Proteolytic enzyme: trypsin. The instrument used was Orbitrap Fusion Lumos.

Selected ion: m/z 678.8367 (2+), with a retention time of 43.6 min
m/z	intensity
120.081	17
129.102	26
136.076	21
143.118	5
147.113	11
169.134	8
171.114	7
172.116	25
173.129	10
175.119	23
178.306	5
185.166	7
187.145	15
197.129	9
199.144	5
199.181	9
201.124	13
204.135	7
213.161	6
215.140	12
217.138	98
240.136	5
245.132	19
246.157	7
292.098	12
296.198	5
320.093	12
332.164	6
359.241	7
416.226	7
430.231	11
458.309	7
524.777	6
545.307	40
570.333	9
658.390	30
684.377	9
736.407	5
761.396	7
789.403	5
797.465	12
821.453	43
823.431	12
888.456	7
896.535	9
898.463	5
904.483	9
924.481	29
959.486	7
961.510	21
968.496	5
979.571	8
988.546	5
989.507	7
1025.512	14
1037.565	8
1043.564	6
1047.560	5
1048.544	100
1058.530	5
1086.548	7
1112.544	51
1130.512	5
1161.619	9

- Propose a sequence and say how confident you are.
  {"MISGM(+15.99)YLGELAR": "confident, 99%"}

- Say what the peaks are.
  * 175.119 = y1
* 246.157 = y2
* 359.241 = y3
* 545.307 = y5
* 658.390 = y6
* 821.453 = y7
* 968.496 = y8
* 1025.512 = y9
* 1112.544 = y10
* 245.132 = b2
* 332.164 = b3
* 961.510 = y9-64
* 1048.544 = y10-64
* 217.138 = a2
* 292.098 = internal SGM(+15.99)
* 136.076 = imm Y

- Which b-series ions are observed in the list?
  b2 and b3.

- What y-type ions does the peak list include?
  y1, y2, y3, y5, y6, y7, y8, y9 and y10.